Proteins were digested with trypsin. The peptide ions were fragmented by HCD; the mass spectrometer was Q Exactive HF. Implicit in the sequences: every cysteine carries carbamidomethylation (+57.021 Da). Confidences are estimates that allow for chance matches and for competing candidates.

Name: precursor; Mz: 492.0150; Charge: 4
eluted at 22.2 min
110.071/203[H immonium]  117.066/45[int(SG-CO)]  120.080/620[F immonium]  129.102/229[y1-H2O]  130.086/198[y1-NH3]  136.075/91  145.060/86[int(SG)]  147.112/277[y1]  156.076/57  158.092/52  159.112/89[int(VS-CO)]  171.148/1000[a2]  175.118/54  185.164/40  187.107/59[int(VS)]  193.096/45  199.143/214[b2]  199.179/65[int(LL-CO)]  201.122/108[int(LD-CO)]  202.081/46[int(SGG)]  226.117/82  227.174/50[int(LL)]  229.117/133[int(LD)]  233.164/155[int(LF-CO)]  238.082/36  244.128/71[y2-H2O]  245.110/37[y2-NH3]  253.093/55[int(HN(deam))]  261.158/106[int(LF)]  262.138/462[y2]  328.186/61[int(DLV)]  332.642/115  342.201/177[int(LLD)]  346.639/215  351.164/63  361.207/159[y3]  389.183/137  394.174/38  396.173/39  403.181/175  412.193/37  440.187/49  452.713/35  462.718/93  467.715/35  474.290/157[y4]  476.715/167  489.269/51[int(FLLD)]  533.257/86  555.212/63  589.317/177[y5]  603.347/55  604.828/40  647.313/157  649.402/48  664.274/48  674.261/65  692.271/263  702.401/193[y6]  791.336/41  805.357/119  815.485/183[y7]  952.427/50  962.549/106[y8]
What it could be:
- VVSGGTHN(deam)HLFLLDLVDK [probable, 85%]
Elemental formula: C89H141N23O27; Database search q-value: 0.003; Precursor neutral mass: 1964.031 Da; Order not fixed by the main ion series: S3-L10